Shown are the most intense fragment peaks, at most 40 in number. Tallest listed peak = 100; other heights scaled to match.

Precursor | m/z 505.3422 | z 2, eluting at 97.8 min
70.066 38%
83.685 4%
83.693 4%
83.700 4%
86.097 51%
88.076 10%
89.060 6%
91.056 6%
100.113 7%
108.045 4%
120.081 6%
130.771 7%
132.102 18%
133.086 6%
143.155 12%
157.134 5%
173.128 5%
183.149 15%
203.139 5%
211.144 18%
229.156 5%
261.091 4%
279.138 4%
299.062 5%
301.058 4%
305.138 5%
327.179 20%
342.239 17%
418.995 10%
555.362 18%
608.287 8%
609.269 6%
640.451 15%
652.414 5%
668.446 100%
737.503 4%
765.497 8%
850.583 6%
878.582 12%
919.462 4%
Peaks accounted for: y(1) 132.102; y(3) 342.239; b(5) 555.362; b(6) 668.446; b(7) 765.497; b(8) 878.582; a(2) 157.134; a(6) 640.451; a(7) 737.503; a(8) 850.583; int. LP-CO 183.149; int. LP 211.144; imm. P 70.066; imm. L/I 86.097
Sequence: ALRTLLPLL - likely; or TRALLLPLL - unlikely
Another sequence also explains some of the peaks.

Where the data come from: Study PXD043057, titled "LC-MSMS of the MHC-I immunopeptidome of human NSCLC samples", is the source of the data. Material from Homo sapiens was analysed. Recorded for this sample: material: lung tumor tissue; clinical group: non-small cell lung carcinoma; extract: MHC class I immunoprecipitation (W6/32), eluted peptides. No digest: the peptides were measured without adding a protease. Spectra from orbitrap.